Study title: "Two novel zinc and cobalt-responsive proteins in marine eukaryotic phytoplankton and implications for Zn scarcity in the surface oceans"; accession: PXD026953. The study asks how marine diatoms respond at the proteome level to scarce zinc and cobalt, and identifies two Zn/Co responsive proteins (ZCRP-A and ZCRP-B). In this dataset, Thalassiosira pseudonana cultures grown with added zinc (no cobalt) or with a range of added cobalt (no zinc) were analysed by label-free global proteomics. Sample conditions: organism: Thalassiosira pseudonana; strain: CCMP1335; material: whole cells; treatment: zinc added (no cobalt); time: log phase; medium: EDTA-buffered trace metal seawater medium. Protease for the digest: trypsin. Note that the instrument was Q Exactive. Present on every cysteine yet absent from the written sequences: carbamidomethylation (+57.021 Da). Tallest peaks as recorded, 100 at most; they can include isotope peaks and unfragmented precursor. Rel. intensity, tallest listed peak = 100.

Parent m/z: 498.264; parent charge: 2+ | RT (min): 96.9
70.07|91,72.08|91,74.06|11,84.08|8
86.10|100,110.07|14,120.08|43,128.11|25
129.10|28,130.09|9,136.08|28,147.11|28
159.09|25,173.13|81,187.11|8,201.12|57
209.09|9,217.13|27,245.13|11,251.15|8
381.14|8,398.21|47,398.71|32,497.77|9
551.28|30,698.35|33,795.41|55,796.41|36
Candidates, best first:
1. VTPFFQEK	secure
Modified residues: none; Matched intensity: 76%; Residues the ladder does not order: V1-T2, F5-E7
What each peak is: 70.07 -> immonium P | 72.08 -> immonium V | 74.06 -> immonium T | 84.08 -> immonium K-NH3 | 120.08 -> immonium F | 129.10 -> y1-H2O | 130.09 -> y1-NH3 | 147.11 -> y1 | 173.13 -> a2 | 201.12 -> b2 | 217.13 -> internal PF-CO | 245.13 -> internal PF | 398.21 -> y6++ | 398.71 -> y6++ isotope | 551.28 -> y4 | 698.35 -> y5 | 795.41 -> y6 | 796.41 -> y6 isotope